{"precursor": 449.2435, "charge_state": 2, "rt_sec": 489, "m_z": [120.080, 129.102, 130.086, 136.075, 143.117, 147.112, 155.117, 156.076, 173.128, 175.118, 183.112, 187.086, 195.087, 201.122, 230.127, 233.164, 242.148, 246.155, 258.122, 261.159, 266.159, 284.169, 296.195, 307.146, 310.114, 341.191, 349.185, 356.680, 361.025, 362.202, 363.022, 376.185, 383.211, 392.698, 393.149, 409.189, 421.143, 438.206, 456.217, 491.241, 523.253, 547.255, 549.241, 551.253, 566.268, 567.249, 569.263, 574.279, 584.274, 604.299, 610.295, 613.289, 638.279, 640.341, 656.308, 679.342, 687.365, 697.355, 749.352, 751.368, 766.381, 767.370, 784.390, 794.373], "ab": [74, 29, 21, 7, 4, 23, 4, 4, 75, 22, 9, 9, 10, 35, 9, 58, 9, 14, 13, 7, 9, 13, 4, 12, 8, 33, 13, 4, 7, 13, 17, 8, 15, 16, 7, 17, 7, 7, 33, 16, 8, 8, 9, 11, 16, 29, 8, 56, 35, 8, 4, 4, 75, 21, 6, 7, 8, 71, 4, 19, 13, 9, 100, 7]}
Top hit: LSLQDGHK [strong, 90%]
Theoretical neutral mass: 896.4716 Da; Precursor mass error: +1.0 ppm; Protein's organism: Homo sapiens; Measured neutral mass: 896.472 Da
Peaks accounted for: y1-H2O = 129.102 | y1-NH3 = 130.086 | y1 = 147.112 | a2 = 173.128 | b2-H2O = 183.112 | internal GH = 195.087 | b2 = 201.122 | internal LQ = 242.148 | y2-H2O = 266.159 | y2 = 284.169 | b3-H2O = 296.195 | internal DGH = 310.114 | y3 = 341.191 | y6²⁺ = 349.185 | b7²⁺ = 376.185 | y7²⁺ = 392.698 | y4-H2O = 438.206 | y4 = 456.217 | y5-H2O = 566.268 | y5-NH3 = 567.249 | y5 = 584.274 | y6-H2O = 679.342 | y6 = 697.355 | b7 = 751.368 | y7-H2O = 766.381 | y7-NH3 = 767.370 | y7 = 784.390

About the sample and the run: Species: Homo sapiens. Sample conditions: run type: fraction series; strain: HEK293; material: cells; dose: 1 mg peptide; fraction: 05. The digesting enzyme was trypsin. Acquired with HCD fragmentation.